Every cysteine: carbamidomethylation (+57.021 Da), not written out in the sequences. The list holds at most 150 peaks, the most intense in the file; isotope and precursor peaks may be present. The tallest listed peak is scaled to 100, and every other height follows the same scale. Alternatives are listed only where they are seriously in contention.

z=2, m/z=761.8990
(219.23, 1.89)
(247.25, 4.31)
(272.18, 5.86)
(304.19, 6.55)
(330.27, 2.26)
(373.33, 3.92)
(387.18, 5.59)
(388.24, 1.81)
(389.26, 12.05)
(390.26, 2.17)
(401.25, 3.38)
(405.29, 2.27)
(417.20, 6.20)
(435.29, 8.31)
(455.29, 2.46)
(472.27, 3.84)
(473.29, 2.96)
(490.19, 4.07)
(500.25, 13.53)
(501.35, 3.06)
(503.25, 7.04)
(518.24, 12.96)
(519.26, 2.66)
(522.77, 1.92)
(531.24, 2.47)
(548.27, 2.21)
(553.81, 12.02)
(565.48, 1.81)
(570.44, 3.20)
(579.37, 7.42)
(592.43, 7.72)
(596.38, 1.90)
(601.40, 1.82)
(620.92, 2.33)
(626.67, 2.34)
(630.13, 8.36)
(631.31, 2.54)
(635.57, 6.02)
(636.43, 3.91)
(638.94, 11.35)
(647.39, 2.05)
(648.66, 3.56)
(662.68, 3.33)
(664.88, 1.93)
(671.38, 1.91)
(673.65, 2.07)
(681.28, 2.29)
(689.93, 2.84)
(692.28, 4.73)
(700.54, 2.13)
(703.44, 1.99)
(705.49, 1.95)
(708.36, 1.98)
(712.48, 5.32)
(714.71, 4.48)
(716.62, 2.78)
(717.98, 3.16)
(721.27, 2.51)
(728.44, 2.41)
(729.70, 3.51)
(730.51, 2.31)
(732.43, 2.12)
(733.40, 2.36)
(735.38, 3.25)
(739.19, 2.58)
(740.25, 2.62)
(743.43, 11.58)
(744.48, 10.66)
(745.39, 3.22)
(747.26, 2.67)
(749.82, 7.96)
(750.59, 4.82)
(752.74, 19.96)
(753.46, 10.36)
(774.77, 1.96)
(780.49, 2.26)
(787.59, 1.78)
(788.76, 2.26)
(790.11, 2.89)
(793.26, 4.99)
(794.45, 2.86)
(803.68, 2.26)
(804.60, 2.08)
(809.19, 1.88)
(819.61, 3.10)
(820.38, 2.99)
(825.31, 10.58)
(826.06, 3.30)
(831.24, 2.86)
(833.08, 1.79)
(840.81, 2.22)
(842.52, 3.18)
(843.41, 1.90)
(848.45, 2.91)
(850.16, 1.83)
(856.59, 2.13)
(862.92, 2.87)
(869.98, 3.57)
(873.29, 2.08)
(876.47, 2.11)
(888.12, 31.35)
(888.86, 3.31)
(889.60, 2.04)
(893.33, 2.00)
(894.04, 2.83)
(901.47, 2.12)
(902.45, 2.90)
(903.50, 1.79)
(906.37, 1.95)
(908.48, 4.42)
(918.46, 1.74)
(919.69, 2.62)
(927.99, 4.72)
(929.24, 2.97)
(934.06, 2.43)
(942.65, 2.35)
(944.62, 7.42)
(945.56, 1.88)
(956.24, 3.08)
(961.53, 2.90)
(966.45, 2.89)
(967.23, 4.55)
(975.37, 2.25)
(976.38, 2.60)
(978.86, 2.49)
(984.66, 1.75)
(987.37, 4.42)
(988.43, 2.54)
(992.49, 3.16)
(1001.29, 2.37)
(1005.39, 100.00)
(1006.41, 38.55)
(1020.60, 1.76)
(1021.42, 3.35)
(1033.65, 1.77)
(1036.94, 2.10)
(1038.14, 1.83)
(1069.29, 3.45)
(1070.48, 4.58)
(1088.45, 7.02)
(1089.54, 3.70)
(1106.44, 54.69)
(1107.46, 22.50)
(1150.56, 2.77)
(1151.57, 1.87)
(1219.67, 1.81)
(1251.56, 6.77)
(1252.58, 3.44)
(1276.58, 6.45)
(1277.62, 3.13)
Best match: VFGITPDTGSIYPR
Certainty: 0.99
Mods: none | Error: +0.5 ppm | Share of listed intensity explained: 47% | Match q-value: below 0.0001 | Species: Magallana gigas | Observed mass: 1521.783 Da | Order not shown by the fragments: V1-F2, P6-D7, G9-S10, P13-R14
Peak assignments: 272.18 -> y2+; 435.29 -> y3+; 548.27 -> y4+; 692.28 -> y6+; 793.26 -> y7+; 1005.39 -> y9+; 1106.44 -> y10+; 553.81 -> y10++; 1276.58 -> y12+; 638.94 -> y12++; 304.19 -> b3+; 518.24 -> b5+; 975.37 -> b10+; 1251.56 -> b12+; 531.24 -> y4-NH3+; 987.37 -> y9-H2O+; 500.25 -> b5-H2O+; 1070.48 -> b11-H2O+; 389.26 -> a4+; 490.19 -> a5+; 752.74 -> precursor-H2O++; 501.35 -> b5-H2O+ isotope; 519.26 -> b5+ isotope; 794.45 -> y7+ isotope; 1006.41 -> y9+ isotope; 1107.46 -> y10+ isotope; 1252.58 -> b12+ isotope; 1277.62 -> y12+ isotope

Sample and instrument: The biological source of the sample is Magallana gigas. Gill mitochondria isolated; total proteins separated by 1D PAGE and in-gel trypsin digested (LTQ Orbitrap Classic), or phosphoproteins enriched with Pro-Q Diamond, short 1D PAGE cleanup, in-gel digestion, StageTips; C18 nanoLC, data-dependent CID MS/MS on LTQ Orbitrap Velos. Conditions of this sample: material: gill mitochondria; extract: phosphoprotein-enriched mitochondrial proteins. Digestion enzyme: trypsin. The fragment scans are low resolution (about ±0.5 m/z).